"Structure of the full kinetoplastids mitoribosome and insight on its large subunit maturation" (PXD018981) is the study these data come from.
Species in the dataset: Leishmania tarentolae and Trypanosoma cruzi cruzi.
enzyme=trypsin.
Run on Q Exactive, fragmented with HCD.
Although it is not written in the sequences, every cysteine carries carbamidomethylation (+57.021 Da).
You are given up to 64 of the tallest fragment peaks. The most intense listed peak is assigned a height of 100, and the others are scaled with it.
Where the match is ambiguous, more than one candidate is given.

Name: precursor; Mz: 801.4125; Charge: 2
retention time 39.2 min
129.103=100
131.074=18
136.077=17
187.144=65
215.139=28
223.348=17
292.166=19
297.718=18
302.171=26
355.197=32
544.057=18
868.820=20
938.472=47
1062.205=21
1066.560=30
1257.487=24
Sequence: TLSAYKGSMETSAKK (prob. 90%)
Modified residues: none | Share of listed intensity explained: 73% | Cleavages seen: 4 of 14 | Neutral mass: 1600.810 Da | Stretches of unproven order: T1-L2, A4-Y5, G7-K15
Fragment assignments: 938.472 is y9 | 1066.560 is y10 | 215.139 is b2 | 302.171 is b3 | 129.103 is y1-H2O | 355.197 is b4-H2O | 187.144 is a2 | 292.166 is int. YK | 136.077 is imm Y